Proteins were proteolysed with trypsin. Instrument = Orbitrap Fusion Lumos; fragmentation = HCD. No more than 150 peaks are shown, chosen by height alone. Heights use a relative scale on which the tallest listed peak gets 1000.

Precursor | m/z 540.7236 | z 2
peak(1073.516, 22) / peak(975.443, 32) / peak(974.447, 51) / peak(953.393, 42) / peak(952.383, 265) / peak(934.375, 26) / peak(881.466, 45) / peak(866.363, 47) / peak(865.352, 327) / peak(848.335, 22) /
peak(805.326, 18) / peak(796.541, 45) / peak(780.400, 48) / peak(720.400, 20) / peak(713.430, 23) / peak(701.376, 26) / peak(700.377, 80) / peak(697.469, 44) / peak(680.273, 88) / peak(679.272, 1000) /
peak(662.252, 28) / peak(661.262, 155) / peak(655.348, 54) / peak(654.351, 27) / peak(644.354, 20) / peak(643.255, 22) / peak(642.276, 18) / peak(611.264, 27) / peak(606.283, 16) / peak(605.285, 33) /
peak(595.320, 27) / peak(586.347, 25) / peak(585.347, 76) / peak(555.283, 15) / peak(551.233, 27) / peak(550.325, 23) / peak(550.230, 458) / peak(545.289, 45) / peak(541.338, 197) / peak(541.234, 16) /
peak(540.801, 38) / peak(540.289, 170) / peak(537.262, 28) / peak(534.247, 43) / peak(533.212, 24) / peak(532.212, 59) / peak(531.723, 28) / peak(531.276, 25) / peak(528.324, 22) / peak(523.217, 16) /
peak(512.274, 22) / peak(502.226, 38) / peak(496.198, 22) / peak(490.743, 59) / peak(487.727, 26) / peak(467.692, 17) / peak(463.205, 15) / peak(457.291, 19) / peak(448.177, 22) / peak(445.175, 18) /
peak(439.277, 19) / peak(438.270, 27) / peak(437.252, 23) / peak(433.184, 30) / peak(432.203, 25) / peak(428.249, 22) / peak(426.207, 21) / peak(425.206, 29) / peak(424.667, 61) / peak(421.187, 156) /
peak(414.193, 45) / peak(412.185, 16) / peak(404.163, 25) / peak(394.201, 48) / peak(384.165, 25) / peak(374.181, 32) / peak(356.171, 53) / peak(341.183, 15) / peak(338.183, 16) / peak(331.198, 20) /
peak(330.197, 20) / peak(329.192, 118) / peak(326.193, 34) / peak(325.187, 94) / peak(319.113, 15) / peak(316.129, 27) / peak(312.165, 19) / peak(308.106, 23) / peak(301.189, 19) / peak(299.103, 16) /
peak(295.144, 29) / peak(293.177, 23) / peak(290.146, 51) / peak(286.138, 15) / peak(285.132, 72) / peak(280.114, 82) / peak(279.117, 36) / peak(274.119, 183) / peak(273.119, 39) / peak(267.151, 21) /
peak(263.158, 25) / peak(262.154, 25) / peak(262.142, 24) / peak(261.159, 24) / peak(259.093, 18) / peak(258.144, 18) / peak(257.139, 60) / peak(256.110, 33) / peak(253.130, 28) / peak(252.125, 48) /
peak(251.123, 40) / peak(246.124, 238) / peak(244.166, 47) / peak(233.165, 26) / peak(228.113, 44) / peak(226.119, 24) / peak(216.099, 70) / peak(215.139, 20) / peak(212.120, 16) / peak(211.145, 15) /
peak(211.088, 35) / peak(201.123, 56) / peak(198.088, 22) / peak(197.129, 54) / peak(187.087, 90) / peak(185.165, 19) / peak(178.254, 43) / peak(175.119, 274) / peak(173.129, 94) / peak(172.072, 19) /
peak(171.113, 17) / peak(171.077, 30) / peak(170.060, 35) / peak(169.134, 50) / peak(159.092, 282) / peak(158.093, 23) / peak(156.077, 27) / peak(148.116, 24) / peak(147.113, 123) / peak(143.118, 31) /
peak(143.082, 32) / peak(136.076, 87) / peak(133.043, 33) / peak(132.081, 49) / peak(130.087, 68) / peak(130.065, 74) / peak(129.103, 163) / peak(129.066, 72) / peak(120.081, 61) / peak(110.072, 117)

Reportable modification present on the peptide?
No, none to report.

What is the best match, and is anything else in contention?
1. GASWEEMDR | 0.99

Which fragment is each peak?
175.119 -> y1+, 290.146 -> y2+, 421.187 -> y3+, 550.230 -> y4+, 679.272 -> y5+, 865.352 -> y6+, 433.184 -> y6++, 952.383 -> y7+, 129.066 -> b2+, 216.099 -> b3+, 158.093 -> y1-NH3+, 273.119 -> y2-NH3+, 404.163 -> y3-NH3+, 661.262 -> y5-H2O+, 662.252 -> y5-NH3+, 424.667 -> y6-NH3++, 934.375 -> y7-H2O+, 467.692 -> y7-H2O++, 198.088 -> b3-H2O+, 384.165 -> b4-H2O+, 531.723 -> parent-H2O++, 532.212 -> parent-NH3++, 246.124 -> int(SW-CO), 256.110 -> int(SW-H2O), 259.093 -> int(EE), 274.119 -> int(SW), 316.129 -> int(WE), 445.175 -> int(WEE), 159.092 -> immonium W, 551.233 -> y4+ M+1, 680.273 -> y5+ M+1, 866.363 -> y6+ M+1, 953.393 -> y7+ M+1
Likely also present: HFFLVGGC[+57.0215]DGAKPGR (3+), giving 329.192 -> y3+, 432.203 -> b3+, 457.291 -> y4+, 528.324 -> y5+, 545.289 -> b4+, 585.347 -> y6+, 644.354 -> b5+, 700.377 -> y7+, 701.376 -> b6+, 974.447 -> y10+, 1073.516 -> y11+